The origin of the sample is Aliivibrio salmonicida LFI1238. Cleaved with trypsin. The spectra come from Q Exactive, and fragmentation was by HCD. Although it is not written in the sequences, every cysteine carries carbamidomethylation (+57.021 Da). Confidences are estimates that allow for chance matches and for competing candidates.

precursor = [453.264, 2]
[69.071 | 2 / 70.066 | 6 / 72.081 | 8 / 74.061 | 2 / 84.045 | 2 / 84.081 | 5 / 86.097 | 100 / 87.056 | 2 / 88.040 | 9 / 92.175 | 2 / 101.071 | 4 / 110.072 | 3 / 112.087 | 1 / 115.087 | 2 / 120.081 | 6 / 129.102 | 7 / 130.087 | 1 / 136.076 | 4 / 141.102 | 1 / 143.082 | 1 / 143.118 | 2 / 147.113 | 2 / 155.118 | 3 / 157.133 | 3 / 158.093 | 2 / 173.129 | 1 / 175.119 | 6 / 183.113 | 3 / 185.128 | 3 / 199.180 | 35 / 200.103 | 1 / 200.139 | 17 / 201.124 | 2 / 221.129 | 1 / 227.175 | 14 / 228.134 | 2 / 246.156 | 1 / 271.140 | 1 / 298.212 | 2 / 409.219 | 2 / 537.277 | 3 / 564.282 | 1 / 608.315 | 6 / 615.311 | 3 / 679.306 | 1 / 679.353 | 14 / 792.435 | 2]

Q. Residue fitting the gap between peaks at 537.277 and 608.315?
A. It works out to 71.038, which fits alanine (A) (residue mass 71.037).

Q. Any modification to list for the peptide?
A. The answer is no.

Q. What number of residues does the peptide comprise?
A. Its length is 8 residues.

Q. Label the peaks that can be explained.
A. y1 +R (175.119) | y2 +A (246.156) | y3 +Y (409.219) | y4 +Q (537.277) | y5 +A (608.315) | y6 +A (679.353) | y7 +L (792.435) | b2 +IL (227.175) | b3 +A (298.212) | y1-NH3 (158.093) | a2 (199.180) | int. AA-CO (115.087) | int. AA (143.082) | int. LA-CO (157.133) | int. LA (185.128) | int. AQ (200.103) | int. AAQ (271.140) | Q-NH3 immonium (84.045) | L/I immonium (86.097) | Q immonium (101.071) | R-NH3 immonium (112.087) | Y immonium (136.076)

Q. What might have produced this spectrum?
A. ILAAQYAR (secure)

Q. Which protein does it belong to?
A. CTP synthase (pyrG, B6EKL9), residues 362 to 369.